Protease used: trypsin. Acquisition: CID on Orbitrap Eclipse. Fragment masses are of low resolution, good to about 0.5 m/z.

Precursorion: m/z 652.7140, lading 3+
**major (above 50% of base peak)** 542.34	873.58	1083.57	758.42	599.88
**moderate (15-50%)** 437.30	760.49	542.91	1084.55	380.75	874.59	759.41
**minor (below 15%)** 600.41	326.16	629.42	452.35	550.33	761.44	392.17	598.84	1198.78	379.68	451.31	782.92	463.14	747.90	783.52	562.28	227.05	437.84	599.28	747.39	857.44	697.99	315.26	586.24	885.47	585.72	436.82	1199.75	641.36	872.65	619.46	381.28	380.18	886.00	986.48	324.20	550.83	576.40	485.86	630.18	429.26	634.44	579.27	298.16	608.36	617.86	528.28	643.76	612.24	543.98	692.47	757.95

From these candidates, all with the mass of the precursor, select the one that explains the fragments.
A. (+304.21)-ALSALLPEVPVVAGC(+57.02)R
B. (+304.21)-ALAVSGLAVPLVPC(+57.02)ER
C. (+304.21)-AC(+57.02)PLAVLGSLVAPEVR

Selected: A, (+304.21)-ALSALLPEVPVVAGC(+57.02)R. Matched b and y ion counts: 15 for A, 0 for B and 2 for C.

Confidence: almost certain, 99%
Peak identities:
m/z 392.17: y3
m/z 463.14: y4
m/z 562.28: y5
m/z 758.42: y7
m/z 379.68: y7^2+
m/z 857.44: y8
m/z 986.48: y9
m/z 1083.57: y10
m/z 542.34: y10^2+
m/z 598.84: y11^2+
m/z 576.40: b3
m/z 760.49: b5
m/z 380.75: b5^2+
m/z 873.58: b6
m/z 437.30: b6^2+
m/z 550.33: b8^2+
m/z 1198.78: b9
m/z 599.88: b9^2+
m/z 697.99: b11^2+
m/z 747.39: b12^2+
m/z 629.42: b4-H2O
m/z 619.46: a4
m/z 759.41: y7 isotope
m/z 761.44: b5 isotope
m/z 874.59: b6 isotope
m/z 1084.55: y10 isotope
m/z 1199.75: b9 isotope